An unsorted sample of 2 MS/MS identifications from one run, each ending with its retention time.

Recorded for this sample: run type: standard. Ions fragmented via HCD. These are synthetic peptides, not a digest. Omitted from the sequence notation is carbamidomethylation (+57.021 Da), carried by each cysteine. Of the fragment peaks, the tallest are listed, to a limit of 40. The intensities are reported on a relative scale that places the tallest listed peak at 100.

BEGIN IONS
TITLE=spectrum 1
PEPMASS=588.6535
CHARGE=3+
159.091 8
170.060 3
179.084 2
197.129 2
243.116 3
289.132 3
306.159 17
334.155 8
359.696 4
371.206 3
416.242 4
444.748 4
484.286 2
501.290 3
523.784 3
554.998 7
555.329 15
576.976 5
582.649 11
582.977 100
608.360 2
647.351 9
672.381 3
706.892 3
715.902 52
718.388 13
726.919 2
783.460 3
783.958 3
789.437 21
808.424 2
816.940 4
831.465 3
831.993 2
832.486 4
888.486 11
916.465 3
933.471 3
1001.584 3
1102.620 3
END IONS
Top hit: WFSQLTLGIAYLHSK
Reliability: near certain
Fragment matches:
* 582.977 = parent-NH3+++
* 715.902 = y13++
* 789.437 = y14++
* 306.159 = a2+
* 718.388 = y6+
* 888.486 = y8+
* 582.649 = parent-H2O+++
* 647.351 = y5+
* 159.091 = Imm-W
* 334.155 = b2+
* 359.696 = y6++
* 444.748 = y8++
* 416.242 = y7++
* 933.471 = b8+
* 501.290 = y9++
* 706.892 = y13-H2O++
* 672.381 = y12++
* 371.206 = y3+
* 1001.584 = y9+
* 1102.620 = y10+
* 831.465 = y7+
* 916.465 = b8-NH3+
* 608.360 = y11++
* 484.286 = y4+
tR = 54.8 min

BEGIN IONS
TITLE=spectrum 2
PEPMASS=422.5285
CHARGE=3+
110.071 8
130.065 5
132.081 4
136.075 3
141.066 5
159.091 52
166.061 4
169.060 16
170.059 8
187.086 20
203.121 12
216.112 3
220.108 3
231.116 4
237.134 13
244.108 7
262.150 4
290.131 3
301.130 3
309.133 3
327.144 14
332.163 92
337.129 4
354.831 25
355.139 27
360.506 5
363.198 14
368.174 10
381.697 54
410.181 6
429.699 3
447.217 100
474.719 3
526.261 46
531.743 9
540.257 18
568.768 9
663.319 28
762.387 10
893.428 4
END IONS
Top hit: EGWMVHYTSR
Reliability: near certain
Fragment matches:
* 447.217 = y7++
* 332.163 = y5++
* 381.697 = y6++
* 159.091 = Imm-W
* 526.261 = y4+
* 663.319 = y5+
* 355.139 = b3-H2O+
* 540.257 = y8++
* 169.060 = b2-H2O+
* 363.198 = y3+
* 237.134 = internal VH
* 203.121 = internal MV-CO
* 762.387 = y6+
* 368.174 = internal MVH
* 531.743 = y8-NH3++
* 568.768 = y9++
* 110.071 = Imm-H
* 244.108 = internal GW
* 360.506 = y8+++
* 262.150 = y2+
* 231.116 = internal MV
* 893.428 = y7+
* 216.112 = internal GW-CO
* 136.075 = Imm-Y
* 301.130 = internal HY
tR = 31.9 min